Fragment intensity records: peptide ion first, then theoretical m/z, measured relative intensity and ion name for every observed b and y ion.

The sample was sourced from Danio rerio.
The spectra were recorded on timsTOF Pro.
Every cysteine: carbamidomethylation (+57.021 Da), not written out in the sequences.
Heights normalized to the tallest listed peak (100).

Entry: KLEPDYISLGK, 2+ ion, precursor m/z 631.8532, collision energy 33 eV
371.229 (100)(b3) 404.250 (60)(y4) 1021.520 (60)(y9) 680.398 (52)(y6) 746.372 (50)(b6) 583.309 (44)(b5) 204.134 (43)(y2) 242.186 (33)(b2)
859.456 (33)(b7) 317.218 (29)(y3) 892.477 (27)(y8) 1116.594 (24)(b10) 1134.604 (23)(y10) 946.488 (21)(b8) 1059.572 (21)(b9) 795.425 (13)(y7)
517.334 (10)(y5)

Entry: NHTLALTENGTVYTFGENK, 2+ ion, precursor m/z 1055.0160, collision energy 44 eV
252.109 (100)(b2) 353.157 (96)(b3) 1414.696 (96)(b13) 447.220 (94)(y4) 751.410 (82)(b7) 537.278 (80)(b5) 858.399 (49)(y7) 466.241 (43)(b4)
695.336 (37)(y6) 594.288 (20)(y5) 957.468 (20)(y8)

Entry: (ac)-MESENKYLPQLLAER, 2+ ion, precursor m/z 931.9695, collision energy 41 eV
826.478 (100)(y7) 939.562 (73)(y8) 1037.461 (67)(b8) 303.101 (63)(b2) 519.176 (59)(b4) 1134.514 (55)(b9) 375.199 (50)(y3) 1102.625 (47)(y9)
488.283 (43)(y4) 924.377 (41)(b7) 1375.656 (34)(b11) 390.133 (30)(b3) 729.425 (27)(y6) 601.367 (24)(y5) 1344.763 (24)(y11) 1488.740 (24)(b12)
304.162 (22)(y2) 761.313 (13)(b6)

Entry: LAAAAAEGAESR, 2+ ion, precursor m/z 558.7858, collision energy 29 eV
398.240 (100)(b5) 256.166 (89)(b3) 648.295 (71)(y6) 790.369 (64)(y8) 327.203 (42)(b4) 932.443 (39)(y10) 1003.480 (39)(y11) 719.332 (33)(y7)
598.320 (28)(b7) 519.252 (26)(y5) 655.341 (21)(b8) 861.406 (9)(y9)

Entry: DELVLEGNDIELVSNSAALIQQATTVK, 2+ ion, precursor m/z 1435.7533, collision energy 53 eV
347.229 (100)(y3) 699.356 (67)(b6) 457.229 (50)(b4) 245.077 (45)(b2) 888.515 (44)(y8) 358.161 (39)(b3) 1340.658 (30)(b12) 448.277 (24)(y4)
1230.705 (24)(y12) 647.372 (22)(y6) 1344.748 (22)(y13) 570.313 (21)(b5) 1072.636 (21)(y10) 870.420 (20)(b8) 1001.599 (20)(y9) 1098.531 (20)(b10)
775.431 (16)(y7) 1227.574 (12)(b11) 985.447 (11)(b9) 1143.673 (11)(y11) 1439.726 (11)(b13) 756.377 (10)(b7) 1431.780 (10)(y14) 519.314 (9)(y5)

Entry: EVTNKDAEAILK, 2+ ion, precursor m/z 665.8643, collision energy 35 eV
573.361 (100)(y5) 887.520 (98)(y8) 1001.563 (98)(y9) 260.197 (95)(y2) 1102.610 (91)(y10) 644.398 (86)(y6) 1071.532 (86)(b10) 887.411 (68)(b8)
759.425 (66)(y7) 330.166 (61)(b3) 444.318 (52)(y4) 444.209 (50)(b4) 687.331 (45)(b6) 958.448 (23)(b9) 1184.616 (23)(b11) 373.281 (20)(y3)

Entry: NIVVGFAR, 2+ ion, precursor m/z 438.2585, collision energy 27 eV
549.314 (100)(y5) 761.467 (95)(y7) 327.203 (62)(b3) 246.156 (61)(y2) 450.246 (56)(y4) 228.134 (45)(b2) 393.224 (39)(y3) 648.383 (27)(y6)

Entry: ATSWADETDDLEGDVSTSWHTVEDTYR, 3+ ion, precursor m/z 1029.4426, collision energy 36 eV
761.310 (100)(b7) 1112.985 (98)(y19 2+) 632.267 (93)(b6) 1055.472 (93)(y18 2+) 1285.544 (93)(y22 2+) 446.203 (87)(b4) 554.257 (87)(y4) 1163.509 (85)(y20 2+)
1321.062 (85)(y23 2+) 1414.102 (85)(y24 2+) 741.336 (66)(y12 2+) 941.416 (64)(y16 2+) 697.820 (56)(y11 2+) 997.958 (56)(y17 2+) 1228.030 (54)(y21 2+) 683.299 (51)(y5)
439.230 (46)(y3) 603.781 (46)(y9 2+) 1020.474 (46)(y8) 517.241 (43)(b5) 790.871 (38)(y13 2+) 1457.618 (38)(y25 2+) 1092.412 (33)(b10) 977.385 (16)(b9)

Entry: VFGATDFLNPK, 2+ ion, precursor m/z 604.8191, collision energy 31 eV
304.166 (100)(b3) 834.436 (74)(y7) 471.293 (53)(y4) 591.277 (49)(b6) 358.208 (48)(y3) 618.361 (47)(y5) 247.144 (43)(b2) 962.494 (42)(y9)
851.430 (28)(b8) 1109.563 (28)(y10) 905.473 (27)(y8) 244.166 (26)(y2) 733.388 (26)(y6) 965.473 (26)(b9) 375.203 (12)(b4) 738.346 (12)(b7)

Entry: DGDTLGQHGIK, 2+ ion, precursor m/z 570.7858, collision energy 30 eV
639.357 (100)(y6) 317.218 (83)(y3) 389.130 (75)(b4) 288.083 (67)(b3) 968.516 (55)(y9) 881.375 (52)(b9) 994.459 (49)(b10) 454.277 (43)(y4)
582.336 (31)(y5) 752.441 (29)(y7) 1025.537 (29)(y10) 824.353 (27)(b8) 853.489 (16)(y8) 502.214 (12)(b5)

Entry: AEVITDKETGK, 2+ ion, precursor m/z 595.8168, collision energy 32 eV
778.394 (100)(y7) 891.478 (62)(y8) 677.346 (57)(y6) 990.547 (44)(y9) 434.225 (38)(y4) 300.155 (27)(b3) 629.314 (27)(b6) 305.182 (18)(y3)
886.452 (17)(b8) 562.320 (16)(y5) 413.239 (15)(b4) 987.499 (14)(b9) 201.087 (10)(b2) 1119.589 (10)(y10) 514.287 (4)(b5)

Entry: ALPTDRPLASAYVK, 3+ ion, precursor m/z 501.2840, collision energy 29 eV
383.229 (100)(b4) 610.835 (98)(y11 2+) 659.362 (88)(y12 2+) 567.314 (87)(y5) 751.410 (75)(b7) 502.798 (70)(y9 2+) 654.357 (53)(b6) 560.311 (45)(y10 2+)
376.208 (43)(b7 2+) 409.245 (38)(y3) 751.435 (38)(y7) 480.282 (15)(y4) 638.351 (15)(y6) 848.488 (15)(y8)

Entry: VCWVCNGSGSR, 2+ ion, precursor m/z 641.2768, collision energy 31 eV
836.368 (100)(y8) 737.299 (92)(y7) 446.186 (48)(b3) 577.269 (46)(y6) 463.226 (45)(y5) 406.204 (37)(y4) 545.254 (23)(b4) 262.151 (22)(y2)
705.285 (21)(b5) 319.172 (15)(y3) 819.328 (12)(b6) 1022.447 (12)(y9) 260.106 (10)(b2) 1182.478 (8)(y10)

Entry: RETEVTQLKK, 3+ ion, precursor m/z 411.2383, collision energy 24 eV
516.241 (100)(b4) 617.398 (45)(y5) 387.199 (34)(b3) 615.310 (15)(b5) 309.203 (13)(y5 2+) 275.208 (12)(y2) 358.737 (10)(y6 2+) 516.350 (10)(y4)
543.301 (10)(b9 2+) 716.466 (9)(y6) 844.416 (9)(b7) 388.292 (8)(y3) 358.682 (8)(b6 2+) 286.151 (7)(b2) 716.357 (6)(b6) 308.158 (4)(b5 2+)
473.782 (4)(y8 2+) 957.500 (2)(b8) 845.509 (2)(y7)